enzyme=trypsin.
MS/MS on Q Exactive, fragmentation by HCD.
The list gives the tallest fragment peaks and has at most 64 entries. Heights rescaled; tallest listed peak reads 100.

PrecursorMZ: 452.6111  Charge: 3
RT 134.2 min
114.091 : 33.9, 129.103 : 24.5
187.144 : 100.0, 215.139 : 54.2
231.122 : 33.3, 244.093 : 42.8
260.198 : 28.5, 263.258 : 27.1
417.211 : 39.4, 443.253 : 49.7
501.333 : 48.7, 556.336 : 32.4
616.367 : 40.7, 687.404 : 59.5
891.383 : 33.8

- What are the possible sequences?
  TLLDILADGAILK (confidence 99%)

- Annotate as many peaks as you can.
  129.103,y1-H2O
187.144,y3++
215.139,b2
244.093,ADG internal
260.198,y2
443.253,b4
501.333,y5
556.336,b5
616.367,y6
687.404,y7

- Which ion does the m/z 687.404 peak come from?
  The ion observed at m/z 687.404 is y7. It represents the last 7 residues (ADGAILK), charge 1+.

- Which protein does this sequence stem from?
  Exonuclease 3'-5' domain-containing protein 2 (Exd2, Q8VEG4), residues 180 to 192.

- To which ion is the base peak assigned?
  The peak at m/z 187.144 belongs to y3++, i.e. the last 3 residues (ILK), charge 2+.

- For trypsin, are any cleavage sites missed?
  None were missed.